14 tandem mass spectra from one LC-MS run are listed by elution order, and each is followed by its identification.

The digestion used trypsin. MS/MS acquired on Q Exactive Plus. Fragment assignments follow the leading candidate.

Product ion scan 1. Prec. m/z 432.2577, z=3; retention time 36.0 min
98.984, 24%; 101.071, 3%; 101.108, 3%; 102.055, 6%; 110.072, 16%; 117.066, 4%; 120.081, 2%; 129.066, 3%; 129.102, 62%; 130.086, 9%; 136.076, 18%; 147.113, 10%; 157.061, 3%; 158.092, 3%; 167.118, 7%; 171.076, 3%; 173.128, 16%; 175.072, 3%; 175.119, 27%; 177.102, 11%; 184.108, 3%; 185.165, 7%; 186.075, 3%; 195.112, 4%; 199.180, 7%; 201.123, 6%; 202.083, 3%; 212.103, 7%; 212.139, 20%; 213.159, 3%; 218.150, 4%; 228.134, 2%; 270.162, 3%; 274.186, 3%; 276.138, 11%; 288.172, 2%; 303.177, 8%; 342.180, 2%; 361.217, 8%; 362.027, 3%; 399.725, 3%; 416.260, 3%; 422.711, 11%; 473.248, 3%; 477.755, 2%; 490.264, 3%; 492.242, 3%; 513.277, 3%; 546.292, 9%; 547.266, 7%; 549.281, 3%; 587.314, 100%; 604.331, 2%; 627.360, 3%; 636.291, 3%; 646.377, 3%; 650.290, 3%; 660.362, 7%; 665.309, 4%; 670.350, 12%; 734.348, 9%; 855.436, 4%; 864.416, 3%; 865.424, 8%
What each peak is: 175.119 y1 | 546.292 y5 | 342.180 y6++ | 855.436 y8 | 477.755 y9++ | 158.092 y1-NH3 | 101.108 a1 | 110.072 imm(H)
Call: KVLVTAHGNSLR (good, 90%)
Mods: none

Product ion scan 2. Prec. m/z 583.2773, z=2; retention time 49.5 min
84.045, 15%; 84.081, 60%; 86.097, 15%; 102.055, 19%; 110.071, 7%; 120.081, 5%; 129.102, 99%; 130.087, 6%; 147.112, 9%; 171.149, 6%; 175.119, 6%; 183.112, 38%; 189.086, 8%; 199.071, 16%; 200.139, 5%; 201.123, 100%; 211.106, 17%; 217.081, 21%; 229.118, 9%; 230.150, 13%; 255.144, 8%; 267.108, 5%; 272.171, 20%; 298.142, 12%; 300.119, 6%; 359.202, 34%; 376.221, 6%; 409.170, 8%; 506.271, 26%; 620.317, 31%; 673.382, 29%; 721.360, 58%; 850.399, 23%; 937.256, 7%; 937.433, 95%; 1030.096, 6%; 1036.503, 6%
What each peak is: 175.119 y1 | 272.171 y2 | 359.202 y3 | 506.271 y4 | 620.317 y5 | 721.360 y6 | 850.399 y7 | 937.433 y8 | 1036.503 y9 | 229.118 b2 | 255.144 y2-NH3 | 211.106 b2-H2O | 298.142 b3-H2O | 102.055 a1 | 201.123 a2 | 189.086 internal SE-CO | 199.071 internal SE-H2O | 217.081 internal SE | 84.045 imm(E-H2O) | 120.081 imm(F)
Call: EVSETNFSPR (firm, 99%)
Mods: none

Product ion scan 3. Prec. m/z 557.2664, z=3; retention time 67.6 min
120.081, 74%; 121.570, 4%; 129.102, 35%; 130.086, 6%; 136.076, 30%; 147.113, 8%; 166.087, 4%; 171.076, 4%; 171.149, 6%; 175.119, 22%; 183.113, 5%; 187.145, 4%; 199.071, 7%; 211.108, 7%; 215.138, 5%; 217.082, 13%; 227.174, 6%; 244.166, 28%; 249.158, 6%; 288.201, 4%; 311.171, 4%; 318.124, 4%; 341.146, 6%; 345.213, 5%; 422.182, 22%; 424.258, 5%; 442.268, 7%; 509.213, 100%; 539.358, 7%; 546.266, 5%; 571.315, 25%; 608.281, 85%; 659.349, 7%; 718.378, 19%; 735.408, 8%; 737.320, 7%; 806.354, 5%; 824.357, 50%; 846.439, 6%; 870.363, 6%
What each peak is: 175.119 y1 | 422.182 y3 | 509.213 y4 | 608.281 y5 | 737.320 y6 | 824.357 y7 | 442.268 b4 | 571.315 b5 | 718.378 b6 | 846.439 b7 | 318.124 y2-NH3 | 806.354 y7-H2O | 183.113 b2-NH3 | 424.258 b4-H2O | 199.071 internal SE-H2O | 217.082 internal SE | 120.081 imm(F)
Call: KALEEFQSEVSSC(cam)R (firm, 99%)
Mods: carbamidomethylation on C13

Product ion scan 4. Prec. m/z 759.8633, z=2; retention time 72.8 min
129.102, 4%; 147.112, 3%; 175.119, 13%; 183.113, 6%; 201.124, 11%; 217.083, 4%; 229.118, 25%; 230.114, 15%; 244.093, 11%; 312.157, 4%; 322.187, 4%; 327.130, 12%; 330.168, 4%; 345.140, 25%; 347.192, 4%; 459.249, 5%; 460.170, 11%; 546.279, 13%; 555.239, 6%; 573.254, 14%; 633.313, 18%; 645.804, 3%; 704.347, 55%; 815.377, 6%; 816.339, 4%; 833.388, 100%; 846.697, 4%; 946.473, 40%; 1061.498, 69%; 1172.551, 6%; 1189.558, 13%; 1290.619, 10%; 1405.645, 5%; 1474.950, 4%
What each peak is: 175.119 y1 | 322.187 y2 | 459.249 y3 | 546.279 y4 | 633.313 y5 | 704.347 y6 | 833.388 y7 | 946.473 y8 | 1061.498 y9 | 1189.558 y10 | 1290.619 y11 | 645.804 y11++ | 1405.645 y12 | 229.118 b2 | 330.168 b3 | 573.254 b5 | 815.377 b7 | 1172.551 y10-NH3 | 312.157 b3-H2O | 555.239 b5-H2O | 201.124 a2 | 217.083 internal DT | 230.114 internal TQ | 244.093 internal QD | 327.130 internal DTQ-H2O | 345.140 internal DTQ | 460.170 internal DTQD
Call: IDTQDIEASSHFR (firm, 99%)
Mods: none

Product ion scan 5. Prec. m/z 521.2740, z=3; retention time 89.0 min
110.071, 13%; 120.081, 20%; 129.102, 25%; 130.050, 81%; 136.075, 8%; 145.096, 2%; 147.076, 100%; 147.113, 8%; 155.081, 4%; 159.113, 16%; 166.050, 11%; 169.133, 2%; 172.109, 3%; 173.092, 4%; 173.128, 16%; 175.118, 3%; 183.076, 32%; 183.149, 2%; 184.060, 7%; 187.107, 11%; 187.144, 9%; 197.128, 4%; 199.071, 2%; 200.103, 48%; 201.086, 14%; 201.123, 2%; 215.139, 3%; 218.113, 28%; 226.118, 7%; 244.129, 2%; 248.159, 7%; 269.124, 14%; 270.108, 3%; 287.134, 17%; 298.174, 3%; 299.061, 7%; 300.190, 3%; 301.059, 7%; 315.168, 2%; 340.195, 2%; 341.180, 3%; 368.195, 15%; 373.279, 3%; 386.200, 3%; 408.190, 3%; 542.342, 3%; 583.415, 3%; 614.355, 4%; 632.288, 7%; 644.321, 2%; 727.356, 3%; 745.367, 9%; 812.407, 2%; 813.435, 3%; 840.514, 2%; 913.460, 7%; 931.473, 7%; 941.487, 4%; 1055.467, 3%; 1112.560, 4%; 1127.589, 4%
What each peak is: 147.076 y1 | 218.113 y2 | 200.103 b2 | 287.134 b3 | 386.200 b4 | 130.050 y1-NH3 | 201.086 y2-NH3 | 644.321 y6-H2O | 931.473 y9-NH3 | 183.076 b2-NH3 | 269.124 b3-H2O | 270.108 b3-NH3 | 368.195 b4-H2O | 1112.560 b11-H2O | 172.109 a2 | 145.096 internal TA-CO | 155.081 internal TA-H2O | 159.113 internal SV-CO | 173.092 internal TA | 187.107 internal SV | 187.144 internal TL-CO | 197.128 internal TL-H2O | 215.139 internal TL | 244.129 internal DK | 300.190 internal SVI | 315.168 internal QSV
Call: AQSVIDKASETLTAQ (good, 90%)
Mods: none

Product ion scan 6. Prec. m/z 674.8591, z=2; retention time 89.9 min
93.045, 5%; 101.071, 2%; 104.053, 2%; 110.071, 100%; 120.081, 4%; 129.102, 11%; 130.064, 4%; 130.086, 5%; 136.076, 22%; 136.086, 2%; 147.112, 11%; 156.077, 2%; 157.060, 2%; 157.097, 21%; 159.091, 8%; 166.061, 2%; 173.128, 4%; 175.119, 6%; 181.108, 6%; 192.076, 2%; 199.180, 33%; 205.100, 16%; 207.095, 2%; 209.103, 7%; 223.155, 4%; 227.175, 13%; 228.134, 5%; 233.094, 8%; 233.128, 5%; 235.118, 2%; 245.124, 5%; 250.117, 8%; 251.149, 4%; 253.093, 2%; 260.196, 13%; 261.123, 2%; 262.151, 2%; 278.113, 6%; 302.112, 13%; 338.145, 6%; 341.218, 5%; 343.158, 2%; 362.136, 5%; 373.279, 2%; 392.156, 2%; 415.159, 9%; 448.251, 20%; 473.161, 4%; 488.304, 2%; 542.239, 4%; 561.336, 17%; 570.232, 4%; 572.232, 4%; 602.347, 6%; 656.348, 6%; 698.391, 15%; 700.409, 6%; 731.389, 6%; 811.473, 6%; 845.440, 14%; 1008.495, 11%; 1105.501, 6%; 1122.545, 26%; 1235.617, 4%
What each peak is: 147.112 y1 | 260.196 y2 | 373.279 y3 | 488.304 y4 | 602.347 y5 | 731.389 y6 | 845.440 y7 | 1008.495 y8 | 1122.545 y9 | 1235.617 y10 | 227.175 b2 | 341.218 b3 | 129.102 y1-H2O | 130.086 y1-NH3 | 1105.501 y9-NH3 | 199.180 a2 | 343.158 internal NDI | 392.156 internal NYN | 473.161 internal NEND | 136.076 imm(Y)
Call: ILNYNENDIIK (firm, 99%)
Mods: none

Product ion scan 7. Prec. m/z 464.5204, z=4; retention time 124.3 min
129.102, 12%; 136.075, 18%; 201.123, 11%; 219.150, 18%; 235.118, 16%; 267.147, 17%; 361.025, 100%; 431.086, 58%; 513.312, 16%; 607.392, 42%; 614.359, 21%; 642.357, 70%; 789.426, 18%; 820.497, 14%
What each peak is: 607.392 y5 | 820.497 y7 | 513.312 b5 | 642.357 b6 | 789.426 b7 | 129.102 y1-H2O | 614.359 a6
Call: RVLSGEFFVVNPHLLK (good, 90%)
Mods: none

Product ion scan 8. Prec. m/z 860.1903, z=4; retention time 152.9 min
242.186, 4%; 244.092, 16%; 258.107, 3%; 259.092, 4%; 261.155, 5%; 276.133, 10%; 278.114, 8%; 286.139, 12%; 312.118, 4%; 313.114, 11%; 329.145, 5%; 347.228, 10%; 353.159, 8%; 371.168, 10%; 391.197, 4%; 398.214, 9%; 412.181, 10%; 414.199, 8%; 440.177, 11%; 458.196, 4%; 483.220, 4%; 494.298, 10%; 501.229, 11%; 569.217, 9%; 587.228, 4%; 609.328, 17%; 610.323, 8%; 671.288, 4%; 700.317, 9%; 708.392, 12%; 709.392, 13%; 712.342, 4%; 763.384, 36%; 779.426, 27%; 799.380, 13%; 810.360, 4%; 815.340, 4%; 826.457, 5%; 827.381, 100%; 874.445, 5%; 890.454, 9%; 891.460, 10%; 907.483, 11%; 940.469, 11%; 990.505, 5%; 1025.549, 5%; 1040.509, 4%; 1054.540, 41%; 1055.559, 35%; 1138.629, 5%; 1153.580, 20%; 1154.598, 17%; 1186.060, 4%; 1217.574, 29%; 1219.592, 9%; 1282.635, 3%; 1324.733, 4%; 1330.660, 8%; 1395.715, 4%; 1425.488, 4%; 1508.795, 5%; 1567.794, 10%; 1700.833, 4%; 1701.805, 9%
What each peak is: 261.155 y2 | 398.214 y3 | 827.381 y7 | 940.469 y8 | 1217.574 y10 | 1330.660 y11 | 1700.833 y14 | 1186.060 y20++ | 286.139 b3 | 414.199 b4 | 501.229 b5 | 826.457 b8 | 1054.540 b19++ | 763.384 y7-CH4SO | 810.360 y7-NH3 | 990.505 y9-CH4SO | 1153.580 y10-CH4SO | 1567.794 y27-H2O++ | 483.220 b5-H2O | 353.159 internal PSW-H2O | 371.168 internal PSW | 391.197 internal IYN | 671.288 internal PEDELS
Call: AVDQSVLLLKPEDELSPSWIYNLPGM(ox)QHNK (good, 90%)
Mods: oxidation on M26

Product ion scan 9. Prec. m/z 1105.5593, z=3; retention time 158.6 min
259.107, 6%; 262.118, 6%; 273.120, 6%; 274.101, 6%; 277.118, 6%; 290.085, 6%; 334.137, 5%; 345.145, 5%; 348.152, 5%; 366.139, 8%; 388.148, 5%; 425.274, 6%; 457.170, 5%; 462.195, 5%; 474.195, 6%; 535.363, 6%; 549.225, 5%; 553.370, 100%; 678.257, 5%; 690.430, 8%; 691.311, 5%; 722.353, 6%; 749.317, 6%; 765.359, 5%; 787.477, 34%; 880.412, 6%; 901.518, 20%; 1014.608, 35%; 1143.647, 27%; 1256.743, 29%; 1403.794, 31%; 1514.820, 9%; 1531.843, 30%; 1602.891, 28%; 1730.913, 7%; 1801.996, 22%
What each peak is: 553.370 y5 | 690.430 y6 | 787.477 y7 | 901.518 y8 | 1014.608 y9 | 1143.647 y10 | 1256.743 y11 | 1403.794 y12 | 1531.843 y13 | 1602.891 y14 | 1801.996 y16 | 274.101 b3 | 549.225 b5 | 678.257 b6 | 749.317 b7 | 1514.820 y13-NH3 | 259.107 internal FE-H2O | 262.118 internal NF | 277.118 internal FE | 348.152 internal FEA | 462.195 internal DFQA
Call: GESQFEALNFDFQAQAQFLELNPHPPVLK (firm, 99%)
Mods: none

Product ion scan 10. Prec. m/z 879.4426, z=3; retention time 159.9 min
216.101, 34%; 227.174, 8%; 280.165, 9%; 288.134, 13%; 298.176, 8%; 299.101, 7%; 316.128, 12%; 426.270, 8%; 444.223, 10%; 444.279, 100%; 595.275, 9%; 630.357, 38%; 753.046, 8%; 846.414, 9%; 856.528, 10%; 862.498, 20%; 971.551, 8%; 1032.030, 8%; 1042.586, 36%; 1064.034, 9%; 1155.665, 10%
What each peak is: 444.279 y4 | 630.357 y5 | 856.528 y7 | 971.551 y8 | 1042.586 y9 | 1155.665 y10 | 1064.034 y19++ | 316.128 b2 | 426.270 y4-H2O | 288.134 a2 | 227.174 internal LL | 280.165 internal PSL-H2O | 298.176 internal PSL
Call: WEPPPSTDSIM(ox)SHIADLLWPSLK (good, 90%)
Mods: oxidation on M11

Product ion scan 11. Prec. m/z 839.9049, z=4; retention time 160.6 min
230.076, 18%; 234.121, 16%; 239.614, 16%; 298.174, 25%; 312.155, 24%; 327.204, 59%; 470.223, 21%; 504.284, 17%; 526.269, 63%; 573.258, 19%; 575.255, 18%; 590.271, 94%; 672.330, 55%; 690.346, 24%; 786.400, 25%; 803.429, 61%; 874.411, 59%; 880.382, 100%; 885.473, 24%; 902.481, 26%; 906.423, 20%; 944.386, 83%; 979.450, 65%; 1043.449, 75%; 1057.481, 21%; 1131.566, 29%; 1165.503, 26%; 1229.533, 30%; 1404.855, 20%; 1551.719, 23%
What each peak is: 590.271 y5 | 944.386 y8 | 1043.449 y9 | 1229.533 y10 | 906.423 y16++ | 327.204 b3 | 690.346 b6 | 803.429 b7 | 1131.566 b10 | 526.269 y5-CH4SO | 880.382 y8-CH4SO | 979.450 y9-CH4SO | 1551.719 y14-CH4SO | 672.330 b6-H2O | 786.400 b7-NH3 | 885.473 b8-NH3 | 230.076 internal DN | 298.174 internal PVT | 312.155 internal VDP | 470.223 internal PVTGD
Call: VLNFDTLVDNISVDPVTGDLWVGC(cam)HPNGM(ox)R (good, 90%)
Mods: carbamidomethylation on C24 and oxidation on M29

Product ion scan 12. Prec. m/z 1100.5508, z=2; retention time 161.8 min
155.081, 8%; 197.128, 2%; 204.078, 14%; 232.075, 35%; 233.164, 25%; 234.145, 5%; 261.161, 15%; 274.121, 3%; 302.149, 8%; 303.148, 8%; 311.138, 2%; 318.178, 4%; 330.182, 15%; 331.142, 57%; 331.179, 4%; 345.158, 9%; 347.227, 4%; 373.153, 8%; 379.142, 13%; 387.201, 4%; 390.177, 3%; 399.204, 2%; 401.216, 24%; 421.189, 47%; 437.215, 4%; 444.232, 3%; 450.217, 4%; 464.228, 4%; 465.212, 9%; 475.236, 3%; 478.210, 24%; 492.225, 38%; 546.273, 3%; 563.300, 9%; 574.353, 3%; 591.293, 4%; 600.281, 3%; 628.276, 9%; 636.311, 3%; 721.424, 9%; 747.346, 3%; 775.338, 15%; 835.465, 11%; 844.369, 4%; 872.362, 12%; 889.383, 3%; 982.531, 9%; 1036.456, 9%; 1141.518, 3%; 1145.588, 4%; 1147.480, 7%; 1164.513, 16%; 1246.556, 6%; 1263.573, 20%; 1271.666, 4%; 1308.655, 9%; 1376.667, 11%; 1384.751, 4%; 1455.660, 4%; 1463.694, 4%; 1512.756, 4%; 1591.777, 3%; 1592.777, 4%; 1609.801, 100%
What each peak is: 234.145 y2 | 347.227 y3 | 574.353 y5 | 721.424 y6 | 835.465 y7 | 982.531 y8 | 1145.588 y9 | 1308.655 y10 | 1512.756 y12 | 1609.801 y13 | 261.161 b2 | 421.189 b3 | 492.225 b4 | 591.293 b5 | 1591.777 y13-H2O | 1592.777 y13-NH3 | 233.164 a2 | 464.228 a4 | 563.300 a5 | 155.081 internal PG | 197.128 internal VP | 204.078 internal C(cam)A-CO | 232.075 internal C(cam)A | 274.121 internal IC(cam) | 302.149 internal PGF | 311.138 internal FY | 331.142 internal C(cam)AV | 345.158 internal IC(cam)A | 390.177 internal NFQ | 401.216 internal VPGF | 465.212 internal PGFY | 628.276 internal PGFYY | 775.338 internal PGFYYF
Call: FIC(cam)AVPGFYYFNFQVISK (firm, 99%)
Mods: carbamidomethylation on C3

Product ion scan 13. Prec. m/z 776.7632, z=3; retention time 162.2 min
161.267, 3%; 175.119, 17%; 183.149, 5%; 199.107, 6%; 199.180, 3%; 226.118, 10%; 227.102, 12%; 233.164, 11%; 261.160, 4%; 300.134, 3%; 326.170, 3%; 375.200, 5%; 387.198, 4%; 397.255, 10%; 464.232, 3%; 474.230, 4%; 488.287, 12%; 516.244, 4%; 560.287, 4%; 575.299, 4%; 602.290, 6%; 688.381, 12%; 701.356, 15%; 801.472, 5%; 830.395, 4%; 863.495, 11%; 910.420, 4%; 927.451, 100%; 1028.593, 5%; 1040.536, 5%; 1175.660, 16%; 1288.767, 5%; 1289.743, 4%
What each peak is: 175.119 y1 | 387.198 y3 | 474.230 y4 | 602.290 y5 | 701.356 y6 | 830.395 y7 | 927.451 y8 | 464.232 y8++ | 1040.536 y9 | 261.160 b2 | 375.200 b3 | 488.287 b4 | 1028.593 b9 | 1175.660 b10 | 910.420 y8-NH3 | 233.164 a2 | 199.107 internal PE-CO | 227.102 internal PE | 326.170 internal PEV | 560.287 internal PAMFL
Call: FLNLLKPAMFLLPEVQSPDR (firm, 99%)
Mods: none

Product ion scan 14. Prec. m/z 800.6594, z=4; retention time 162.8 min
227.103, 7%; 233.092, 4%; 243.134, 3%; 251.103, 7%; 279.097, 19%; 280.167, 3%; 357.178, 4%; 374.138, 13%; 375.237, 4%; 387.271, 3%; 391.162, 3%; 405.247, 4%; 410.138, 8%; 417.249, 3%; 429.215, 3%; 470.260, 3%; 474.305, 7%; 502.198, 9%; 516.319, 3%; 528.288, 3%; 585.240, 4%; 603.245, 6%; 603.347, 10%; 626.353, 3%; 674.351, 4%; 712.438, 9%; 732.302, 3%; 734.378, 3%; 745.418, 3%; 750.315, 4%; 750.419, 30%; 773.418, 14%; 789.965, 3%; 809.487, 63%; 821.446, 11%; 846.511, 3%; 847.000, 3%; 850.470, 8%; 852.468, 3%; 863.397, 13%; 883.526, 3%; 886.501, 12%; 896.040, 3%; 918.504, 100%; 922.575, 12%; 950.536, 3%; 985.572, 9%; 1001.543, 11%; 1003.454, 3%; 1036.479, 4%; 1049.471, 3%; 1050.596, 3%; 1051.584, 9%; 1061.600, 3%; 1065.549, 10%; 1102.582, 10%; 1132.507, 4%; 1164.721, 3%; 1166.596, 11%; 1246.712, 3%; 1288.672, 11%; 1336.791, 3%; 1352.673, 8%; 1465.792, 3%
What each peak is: 375.237 y3 | 474.305 y4 | 603.347 y5 | 750.419 y6 | 821.446 y7 | 918.504 y8 | 1065.549 y9 | 1166.596 y10 | 1352.673 y11 | 626.353 b6 | 773.418 b7 | 886.501 b8 | 985.572 b9 | 1001.543 y9-CH4SO | 1288.672 y11-CH4SO | 227.103 internal PE | 357.178 internal VEQ | 374.138 internal PEM(ox) | 417.249 internal GFIV | 470.260 internal LVEQ | 502.198 internal PEM(ox)Q | 603.245 internal PEM(ox)QT | 750.315 internal PEM(ox)QTF
Call: VLVEQGFIVPEM(ox)QTFLWTM(ox)PAFEVSLR (firm, 99%)
Mods: oxidation on M12 and oxidation on M19